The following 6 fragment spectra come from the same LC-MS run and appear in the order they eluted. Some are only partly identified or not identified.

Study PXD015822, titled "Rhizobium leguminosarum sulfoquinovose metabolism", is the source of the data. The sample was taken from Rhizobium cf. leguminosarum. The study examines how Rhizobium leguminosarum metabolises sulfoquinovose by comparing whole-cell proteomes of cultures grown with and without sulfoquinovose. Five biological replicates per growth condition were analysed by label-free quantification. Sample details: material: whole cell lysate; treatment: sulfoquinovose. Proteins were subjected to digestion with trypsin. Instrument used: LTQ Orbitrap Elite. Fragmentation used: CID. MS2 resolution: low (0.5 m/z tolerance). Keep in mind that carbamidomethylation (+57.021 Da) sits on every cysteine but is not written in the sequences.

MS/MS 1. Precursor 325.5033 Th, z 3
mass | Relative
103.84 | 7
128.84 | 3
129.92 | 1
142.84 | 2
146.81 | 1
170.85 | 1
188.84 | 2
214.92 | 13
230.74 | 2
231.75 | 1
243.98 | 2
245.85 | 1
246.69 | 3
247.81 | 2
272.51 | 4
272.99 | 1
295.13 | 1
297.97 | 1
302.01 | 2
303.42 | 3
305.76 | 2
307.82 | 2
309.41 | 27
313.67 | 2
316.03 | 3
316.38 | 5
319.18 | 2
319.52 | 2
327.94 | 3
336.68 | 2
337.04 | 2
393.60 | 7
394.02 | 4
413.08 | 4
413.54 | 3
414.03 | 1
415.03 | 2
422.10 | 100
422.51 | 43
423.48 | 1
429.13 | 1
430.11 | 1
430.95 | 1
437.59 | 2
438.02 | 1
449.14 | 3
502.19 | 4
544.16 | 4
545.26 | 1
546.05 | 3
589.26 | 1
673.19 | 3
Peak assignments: y4^2 = 214.92; y5 = 544.16; y5^2 = 272.51; y6 = 673.19; y6^2 = 337.04; y7^2 = 393.60; y8^2 = 422.10; b5 = 546.05; y5 13C = 545.26
Call: MGLEN(deam)GKPK, probability 50%; or MGIEN(deam)GKPK, probability 50%
I/L variants: identical fragment masses.

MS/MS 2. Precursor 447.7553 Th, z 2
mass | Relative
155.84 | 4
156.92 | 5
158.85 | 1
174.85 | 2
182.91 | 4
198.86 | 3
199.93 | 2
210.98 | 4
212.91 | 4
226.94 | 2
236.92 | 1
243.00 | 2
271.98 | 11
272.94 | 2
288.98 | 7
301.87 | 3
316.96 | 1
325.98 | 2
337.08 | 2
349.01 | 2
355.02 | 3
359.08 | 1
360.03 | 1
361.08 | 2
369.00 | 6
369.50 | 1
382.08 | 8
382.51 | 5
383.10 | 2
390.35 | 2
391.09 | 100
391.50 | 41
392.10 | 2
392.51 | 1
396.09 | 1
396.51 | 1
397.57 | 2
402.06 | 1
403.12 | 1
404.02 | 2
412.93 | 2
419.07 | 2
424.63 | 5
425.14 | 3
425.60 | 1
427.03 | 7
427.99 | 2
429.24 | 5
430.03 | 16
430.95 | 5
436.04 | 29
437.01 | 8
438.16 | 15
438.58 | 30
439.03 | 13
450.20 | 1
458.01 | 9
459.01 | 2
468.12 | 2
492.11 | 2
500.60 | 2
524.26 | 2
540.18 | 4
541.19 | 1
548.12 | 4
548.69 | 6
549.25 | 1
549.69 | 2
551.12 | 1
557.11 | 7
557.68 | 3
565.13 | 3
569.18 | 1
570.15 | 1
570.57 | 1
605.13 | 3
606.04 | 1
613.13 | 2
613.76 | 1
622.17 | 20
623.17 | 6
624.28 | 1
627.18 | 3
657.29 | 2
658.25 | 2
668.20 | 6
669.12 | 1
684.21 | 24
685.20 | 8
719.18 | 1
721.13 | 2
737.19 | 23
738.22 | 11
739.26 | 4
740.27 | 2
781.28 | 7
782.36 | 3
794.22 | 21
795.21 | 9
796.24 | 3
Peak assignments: y1 = 155.84; y2 = 212.91; y3 = 325.98; y4 = 427.03; y5 = 540.18; y6 = 627.18; y7 = 684.21; y8 = 781.28; y8^2 = 391.09; b2 = 210.98; b4 = 355.02; b5 = 468.12; y8-18^2 = 382.08; prec-18^2 = 438.58; y4 13C = 427.99; y5 13C = 541.19; y7 13C = 685.20; y8 13C = 782.36
Call: LPGSITIGH, probability 99%
Error: -1.1 ppm
Order not shown by the fragments: none

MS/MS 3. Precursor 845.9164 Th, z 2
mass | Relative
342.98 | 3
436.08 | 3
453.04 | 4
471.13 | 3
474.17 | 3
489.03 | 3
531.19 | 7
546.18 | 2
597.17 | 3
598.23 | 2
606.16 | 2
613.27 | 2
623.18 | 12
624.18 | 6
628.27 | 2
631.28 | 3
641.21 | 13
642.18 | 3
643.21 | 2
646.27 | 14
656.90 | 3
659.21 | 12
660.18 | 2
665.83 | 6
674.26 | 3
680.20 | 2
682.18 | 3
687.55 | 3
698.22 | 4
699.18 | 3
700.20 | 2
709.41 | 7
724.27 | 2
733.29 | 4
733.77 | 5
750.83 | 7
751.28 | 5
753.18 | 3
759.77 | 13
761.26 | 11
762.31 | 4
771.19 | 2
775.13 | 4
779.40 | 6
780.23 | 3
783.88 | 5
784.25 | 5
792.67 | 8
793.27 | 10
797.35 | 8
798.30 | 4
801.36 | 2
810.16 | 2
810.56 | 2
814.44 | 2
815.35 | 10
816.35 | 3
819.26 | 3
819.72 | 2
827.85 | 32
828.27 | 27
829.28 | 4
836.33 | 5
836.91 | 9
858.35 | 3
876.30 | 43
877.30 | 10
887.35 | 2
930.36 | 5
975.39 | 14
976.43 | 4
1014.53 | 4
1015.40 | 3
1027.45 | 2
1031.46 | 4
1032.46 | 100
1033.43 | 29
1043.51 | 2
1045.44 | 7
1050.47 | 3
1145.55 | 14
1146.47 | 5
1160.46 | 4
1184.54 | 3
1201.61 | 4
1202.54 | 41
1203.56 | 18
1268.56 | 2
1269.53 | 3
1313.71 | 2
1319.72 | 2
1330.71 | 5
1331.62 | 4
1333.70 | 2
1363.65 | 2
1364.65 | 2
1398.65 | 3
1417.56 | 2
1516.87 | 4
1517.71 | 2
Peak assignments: y4 = 474.17; y5 = 531.19; y6 = 646.27; y7 = 761.26; y8 = 876.30; y9 = 975.39; y10 = 1032.46; y11 = 1145.55; y12 = 1202.54; y15^2 = 759.77; b6 = 546.18; b7 = 659.21; b9 = 815.35; b10 = 930.36; b11 = 1045.44; b12 = 1160.46; y6-18 = 628.27; y8-18 = 858.35; y12-18 = 1184.54; b5-18 = 471.13; b7-18 = 641.21; b8-18 = 698.22; b9-18 = 797.35; b11-18 = 1027.45; a7 = 631.28; prec-18^2 = 836.91; b7 13C = 660.18; y7 13C = 762.31; b9 13C = 816.35; y8 13C = 877.30; y9 13C = 976.43; y10 13C = 1033.43; y11 13C = 1146.47; y12 13C = 1203.56
Call: ATTSQGLGVDDN(deam)GSLVR, probability 99%
Error: +0.8 ppm
Order not shown by the fragments: A1-T2, T3-Q5, S14-R17

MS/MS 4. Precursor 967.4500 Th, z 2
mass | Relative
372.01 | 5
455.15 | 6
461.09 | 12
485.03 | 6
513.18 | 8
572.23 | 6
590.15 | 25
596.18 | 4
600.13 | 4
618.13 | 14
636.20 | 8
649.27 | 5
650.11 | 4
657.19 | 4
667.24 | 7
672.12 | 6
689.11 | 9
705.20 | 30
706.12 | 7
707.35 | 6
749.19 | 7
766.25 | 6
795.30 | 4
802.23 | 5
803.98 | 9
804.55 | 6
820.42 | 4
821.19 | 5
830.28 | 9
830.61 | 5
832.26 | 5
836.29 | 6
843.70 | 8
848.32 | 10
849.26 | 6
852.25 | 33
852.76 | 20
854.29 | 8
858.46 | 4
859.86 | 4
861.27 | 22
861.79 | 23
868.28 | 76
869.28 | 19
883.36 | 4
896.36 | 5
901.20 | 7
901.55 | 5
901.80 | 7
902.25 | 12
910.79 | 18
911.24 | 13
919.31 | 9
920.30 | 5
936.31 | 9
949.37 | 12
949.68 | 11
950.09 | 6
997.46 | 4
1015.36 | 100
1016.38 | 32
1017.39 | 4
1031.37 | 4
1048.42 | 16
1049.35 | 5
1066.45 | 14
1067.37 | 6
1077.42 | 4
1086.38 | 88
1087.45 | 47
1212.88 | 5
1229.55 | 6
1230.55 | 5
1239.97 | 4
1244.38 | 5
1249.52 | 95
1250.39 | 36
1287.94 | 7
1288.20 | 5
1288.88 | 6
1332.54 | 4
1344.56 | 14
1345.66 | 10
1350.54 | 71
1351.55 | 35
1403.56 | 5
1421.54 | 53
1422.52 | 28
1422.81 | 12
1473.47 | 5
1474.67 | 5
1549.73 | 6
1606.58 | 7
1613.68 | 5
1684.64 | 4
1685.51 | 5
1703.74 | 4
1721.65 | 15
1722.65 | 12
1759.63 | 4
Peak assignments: y5 = 461.09; y6 = 590.15; y7 = 705.20; y8 = 868.28; y9 = 1015.36; y10 = 1086.38; y11 = 1249.52; y12 = 1350.54; y13 = 1421.54; y14 = 1549.73; y15 = 1606.58; y15^2 = 803.98; y16 = 1721.65; y16^2 = 861.79; y17^2 = 910.79; b5 = 513.18; b8 = 848.32; b9 = 919.31; b10 = 1066.45; b11 = 1229.55; b12 = 1344.56; b13 = 1473.47; b17 = 1759.63; y6-18 = 572.23; y12-18 = 1332.54; y13-18 = 1403.56; y16-18 = 1703.74; y16-18^2 = 852.25; b7-18 = 667.24; b8-18 = 830.28; b10-18 = 1048.42; b15-18 = 1613.68; b16-18 = 1684.64; a7 = 657.19; a8 = 820.42; y7 13C = 706.12; b8 13C = 849.26; y8 13C = 869.28; b9 13C = 920.30; y9 13C = 1016.38; b10 13C = 1067.37; y10 13C = 1087.45; b11 13C = 1230.55; y11 13C = 1250.39; b12 13C = 1345.66; y12 13C = 1351.55; y13 13C = 1422.52; b13 13C = 1474.67; y16 13C = 1722.65
Call: LVN(deam)GQATYAFYDEGTAGR, probability 98%
Error: +0.0 ppm
Order not shown by the fragments: G14-G17

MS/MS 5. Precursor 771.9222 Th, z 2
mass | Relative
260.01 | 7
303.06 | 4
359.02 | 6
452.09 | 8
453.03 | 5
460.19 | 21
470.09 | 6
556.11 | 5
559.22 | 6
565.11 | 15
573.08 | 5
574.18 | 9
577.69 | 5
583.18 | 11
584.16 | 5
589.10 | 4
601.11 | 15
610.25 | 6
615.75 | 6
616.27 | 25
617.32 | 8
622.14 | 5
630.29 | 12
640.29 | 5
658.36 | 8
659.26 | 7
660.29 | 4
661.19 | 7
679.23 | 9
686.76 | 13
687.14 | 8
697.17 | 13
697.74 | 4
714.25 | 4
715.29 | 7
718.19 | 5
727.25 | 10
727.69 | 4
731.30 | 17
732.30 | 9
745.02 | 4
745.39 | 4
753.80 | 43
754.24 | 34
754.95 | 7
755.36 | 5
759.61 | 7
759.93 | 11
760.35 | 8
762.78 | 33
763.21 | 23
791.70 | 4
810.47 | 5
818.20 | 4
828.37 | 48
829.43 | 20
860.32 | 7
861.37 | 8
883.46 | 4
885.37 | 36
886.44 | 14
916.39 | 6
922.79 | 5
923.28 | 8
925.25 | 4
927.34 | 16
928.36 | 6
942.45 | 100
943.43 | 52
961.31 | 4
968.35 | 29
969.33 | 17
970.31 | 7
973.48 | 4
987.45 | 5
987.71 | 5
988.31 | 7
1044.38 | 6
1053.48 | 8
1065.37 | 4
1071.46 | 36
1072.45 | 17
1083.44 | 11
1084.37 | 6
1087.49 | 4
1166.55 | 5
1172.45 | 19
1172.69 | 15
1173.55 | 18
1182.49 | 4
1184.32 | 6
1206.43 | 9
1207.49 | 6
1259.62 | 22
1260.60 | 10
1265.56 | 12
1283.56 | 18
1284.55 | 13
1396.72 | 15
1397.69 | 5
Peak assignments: y2 = 260.01; y3 = 359.02; y4 = 460.19; y5 = 559.22; y6 = 616.27; y7 = 731.30; y8 = 828.37; y9 = 885.37; y10 = 942.45; y11 = 1071.46; y12 = 1172.45; y13 = 1259.62; y14^2 = 686.76; b6 = 601.11; b7 = 658.36; b8 = 715.29; b10 = 927.34; b12 = 1083.44; b14 = 1283.56; b15 = 1396.72; y7-17 = 714.25; y8-18 = 810.47; y11-18 = 1053.48; b6-18 = 583.18; b7-18 = 640.29; b8-18 = 697.17; b12-18 = 1065.37; b13-18 = 1166.55; b14-18 = 1265.56; a7 or y13^2 = 630.29; prec-18^2 = 762.78; b6-18 13C = 584.16; y6 13C = 617.32; y7 13C = 732.30; y8 13C = 829.43; y9 13C = 886.44; b10 13C = 928.36; y10 13C = 943.43; y11 13C = 1072.45; b12 13C = 1084.37; y13 13C = 1260.60; b14 13C = 1284.55; b15 13C = 1397.69
Call: LGLSTEGGPN(deam)GVTVLK, probability 98%
Error: -0.2 ppm
Order not shown by the fragments: L1-G2

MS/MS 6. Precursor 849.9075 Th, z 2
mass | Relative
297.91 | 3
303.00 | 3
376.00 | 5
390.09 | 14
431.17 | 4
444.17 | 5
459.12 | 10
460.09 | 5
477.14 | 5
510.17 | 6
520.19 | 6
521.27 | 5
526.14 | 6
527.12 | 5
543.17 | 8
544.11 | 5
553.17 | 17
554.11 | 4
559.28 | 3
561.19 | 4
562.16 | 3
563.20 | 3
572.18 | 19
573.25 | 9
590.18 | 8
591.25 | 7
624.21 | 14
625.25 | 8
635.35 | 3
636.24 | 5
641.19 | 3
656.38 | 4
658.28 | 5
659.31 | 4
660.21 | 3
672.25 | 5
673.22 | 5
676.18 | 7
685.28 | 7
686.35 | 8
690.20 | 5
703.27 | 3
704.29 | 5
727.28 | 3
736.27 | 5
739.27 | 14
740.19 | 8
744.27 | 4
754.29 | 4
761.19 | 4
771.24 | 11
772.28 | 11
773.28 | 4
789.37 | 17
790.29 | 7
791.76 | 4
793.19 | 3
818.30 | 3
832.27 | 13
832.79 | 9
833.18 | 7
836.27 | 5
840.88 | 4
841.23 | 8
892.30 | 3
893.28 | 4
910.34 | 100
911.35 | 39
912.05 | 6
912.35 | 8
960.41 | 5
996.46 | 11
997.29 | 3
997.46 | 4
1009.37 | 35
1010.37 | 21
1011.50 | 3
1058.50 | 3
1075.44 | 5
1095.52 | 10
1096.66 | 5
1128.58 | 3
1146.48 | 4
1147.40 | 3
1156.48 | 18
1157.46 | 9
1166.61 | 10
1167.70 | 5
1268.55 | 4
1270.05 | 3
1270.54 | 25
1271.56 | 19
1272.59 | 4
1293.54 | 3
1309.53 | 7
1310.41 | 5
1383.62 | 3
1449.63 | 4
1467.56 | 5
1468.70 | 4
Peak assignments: y3 = 303.00; y4 = 390.09; y5 = 553.17; y6 = 624.21; y7 = 739.27; y9 = 910.34; y10 = 1009.37; y11 = 1156.48; y12 = 1270.54; y13 = 1383.62; b5 = 543.17; b6 = 690.20; b7 = 789.37; b9 = 960.41; b10 = 1075.44; b11 = 1146.48; b12 = 1309.53; b14 = 1467.56; y8-17 = 836.27; y9-18 = 892.30; y9-17 = 893.28; b5-17 = 526.14; b6-18 = 672.25; b7-18 = 771.24; b10-17 = 1058.50; b14-18 = 1449.63; prec-18^2 = 840.88; y5 13C = 554.11; y7 13C = 740.19; b7 13C = 790.29; y9 13C = 911.35; y10 13C = 1010.37; b11 13C = 1147.40; y11 13C = 1157.46; y12 13C = 1271.56; b12 13C = 1310.41; b14 13C = 1468.70
Call: IDSINFVGNN(deam)AYSAGR, probability 99%
Error: -0.3 ppm
Order not shown by the fragments: I1-S3, G8-N9, G15-R16